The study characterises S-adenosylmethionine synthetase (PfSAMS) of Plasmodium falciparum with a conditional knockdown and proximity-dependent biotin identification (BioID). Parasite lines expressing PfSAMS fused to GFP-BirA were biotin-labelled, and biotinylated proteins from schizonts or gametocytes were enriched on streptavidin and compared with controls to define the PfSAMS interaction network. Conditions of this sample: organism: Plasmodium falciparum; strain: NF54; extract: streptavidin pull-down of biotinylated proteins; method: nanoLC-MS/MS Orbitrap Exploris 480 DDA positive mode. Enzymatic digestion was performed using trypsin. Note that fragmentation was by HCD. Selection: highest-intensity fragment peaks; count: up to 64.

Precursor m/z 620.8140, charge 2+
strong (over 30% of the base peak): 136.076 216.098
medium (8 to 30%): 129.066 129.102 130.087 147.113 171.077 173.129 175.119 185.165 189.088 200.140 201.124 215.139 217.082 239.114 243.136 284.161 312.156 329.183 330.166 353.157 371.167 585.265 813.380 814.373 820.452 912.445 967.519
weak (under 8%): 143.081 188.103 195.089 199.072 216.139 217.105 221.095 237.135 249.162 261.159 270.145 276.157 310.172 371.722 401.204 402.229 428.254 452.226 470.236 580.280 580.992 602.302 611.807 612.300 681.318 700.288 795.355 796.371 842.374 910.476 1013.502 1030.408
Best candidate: TNIVLDDVHTN
Match confidence: near certain
Cleavages seen: 7 of 10; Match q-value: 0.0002; Neutral mass: 1239.613 Da; Termini: one end was not made by the enzyme
Peak assignments:
188.103 → a2
199.072 → b2-NH3
216.098 → b2
217.082 → y2-NH3
237.135 → internal VH
239.114 → internal HT
312.156 → b3-NH3
329.183 → b3
353.157 → y3-H2O
371.167 → y3
428.254 → b4
452.226 → y4-H2O
470.236 → y4
585.265 → y5
611.807 → parent-H2O^2
612.300 → parent-NH3^2
700.288 → y6
813.380 → y7
912.445 → y8